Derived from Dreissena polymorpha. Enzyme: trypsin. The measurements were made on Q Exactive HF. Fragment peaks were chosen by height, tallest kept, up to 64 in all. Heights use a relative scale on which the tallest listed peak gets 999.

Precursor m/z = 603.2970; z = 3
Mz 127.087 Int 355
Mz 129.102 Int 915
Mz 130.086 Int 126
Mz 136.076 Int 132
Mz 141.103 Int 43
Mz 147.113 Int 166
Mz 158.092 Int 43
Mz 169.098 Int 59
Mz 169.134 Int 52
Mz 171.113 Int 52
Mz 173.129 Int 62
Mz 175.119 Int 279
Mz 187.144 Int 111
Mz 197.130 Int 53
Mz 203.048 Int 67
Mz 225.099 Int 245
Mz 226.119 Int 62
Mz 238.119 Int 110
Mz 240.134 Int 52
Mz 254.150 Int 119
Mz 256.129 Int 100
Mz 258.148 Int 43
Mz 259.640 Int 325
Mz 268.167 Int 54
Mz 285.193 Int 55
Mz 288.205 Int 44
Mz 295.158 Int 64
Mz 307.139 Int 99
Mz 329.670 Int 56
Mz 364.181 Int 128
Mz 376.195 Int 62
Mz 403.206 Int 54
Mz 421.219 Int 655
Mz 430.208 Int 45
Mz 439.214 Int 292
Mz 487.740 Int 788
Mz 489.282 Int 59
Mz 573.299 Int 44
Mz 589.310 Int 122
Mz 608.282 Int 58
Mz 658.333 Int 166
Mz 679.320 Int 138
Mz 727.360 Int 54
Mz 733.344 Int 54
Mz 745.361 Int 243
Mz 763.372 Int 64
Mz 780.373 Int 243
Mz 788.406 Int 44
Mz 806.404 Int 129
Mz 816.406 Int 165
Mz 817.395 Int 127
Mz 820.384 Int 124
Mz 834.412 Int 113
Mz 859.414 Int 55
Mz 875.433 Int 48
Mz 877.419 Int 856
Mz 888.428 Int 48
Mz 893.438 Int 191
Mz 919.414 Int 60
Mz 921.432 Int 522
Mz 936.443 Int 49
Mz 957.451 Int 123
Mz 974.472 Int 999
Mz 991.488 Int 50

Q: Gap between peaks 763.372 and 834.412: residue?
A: The spacing comes out at 71.040. That corresponds to alanine (A), residue mass 71.037.

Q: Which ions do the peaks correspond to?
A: 175.119 = y1, 608.282 = y5, 679.320 = y6, 780.373 = y7, 877.419 = y8, 439.214 = y8++, 974.472 = y9, 487.740 = y9++, 225.099 = b2, 421.219 = b4, 259.640 = b5++, 589.310 = b6, 295.158 = b6++, 763.372 = b8, 834.412 = b9, 158.092 = y1-NH3, 859.414 = y8-H2O, 430.208 = y8-H2O++, 957.451 = y9-NH3, 403.206 = b4-H2O, 658.333 = b7-H2O, 329.670 = b7-H2O++, 745.361 = b8-H2O, 816.406 = b9-H2O, 141.103 = PA-CO internal, 169.098 = PA internal, 169.134 = PV-CO internal, 197.130 = PV internal, 238.119 = PAS-H2O internal, 256.129 = PAS internal, 268.167 = VPA internal

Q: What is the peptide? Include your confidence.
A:
1) HSPVPASSAPPTAQMSSR, high

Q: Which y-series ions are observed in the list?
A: y1, y5, y6, y7, y8 and y9.